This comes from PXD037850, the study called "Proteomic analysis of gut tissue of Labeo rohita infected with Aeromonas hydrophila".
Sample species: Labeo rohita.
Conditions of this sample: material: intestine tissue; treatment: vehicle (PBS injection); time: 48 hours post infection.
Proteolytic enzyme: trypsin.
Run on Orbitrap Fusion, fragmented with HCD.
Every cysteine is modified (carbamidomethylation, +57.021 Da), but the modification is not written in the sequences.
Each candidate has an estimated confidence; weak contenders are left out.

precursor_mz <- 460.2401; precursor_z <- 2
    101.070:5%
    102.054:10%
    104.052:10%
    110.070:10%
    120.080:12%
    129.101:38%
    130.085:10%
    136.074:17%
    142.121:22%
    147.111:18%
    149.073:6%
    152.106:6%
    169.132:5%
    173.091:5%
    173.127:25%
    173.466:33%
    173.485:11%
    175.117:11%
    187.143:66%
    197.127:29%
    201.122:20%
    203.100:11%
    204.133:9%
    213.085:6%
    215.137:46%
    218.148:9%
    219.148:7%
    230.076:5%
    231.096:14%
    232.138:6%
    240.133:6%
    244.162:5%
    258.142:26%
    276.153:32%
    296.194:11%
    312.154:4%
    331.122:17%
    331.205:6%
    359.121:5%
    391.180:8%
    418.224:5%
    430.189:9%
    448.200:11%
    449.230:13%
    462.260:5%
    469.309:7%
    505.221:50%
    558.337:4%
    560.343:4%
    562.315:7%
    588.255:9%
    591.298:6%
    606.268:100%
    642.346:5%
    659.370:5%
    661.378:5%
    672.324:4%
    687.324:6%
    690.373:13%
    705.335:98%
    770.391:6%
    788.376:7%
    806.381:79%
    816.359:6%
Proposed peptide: ITVTGGDEK
Probability correct: 99%
PTMs: none; Monoisotopic mass: 918.4658 Da; Precursor error: -0.2 ppm; Explained intensity: 68%; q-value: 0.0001; Protein: Fibrinogen alpha chain (H4Q32_005523, A0ABQ8N0W6); Protein's organism: Labeo rohita
Peaks accounted for: imm. E at 102.05, y1-H2O+ at 129.10, y1-NH3+ at 130.09, y1+ at 147.11, TV-CO internal at 173.13, a2+ at 187.14, b2-H2O+ at 197.13, TV internal at 201.12, b2+ at 215.14, GGD internal at 230.08, y2-H2O+ at 258.14, y2+ at 276.15, b3-H2O+ at 296.19, TGGD internal at 331.12, y3+ at 391.18, y4-H2O+ at 430.19, y4+ at 448.20, y5+ at 505.22, y6-H2O+ at 588.26, y6+ at 606.27, y7-H2O+ at 687.32, y7+ at 705.34, y8-H2O+ at 788.38, y8+ at 806.38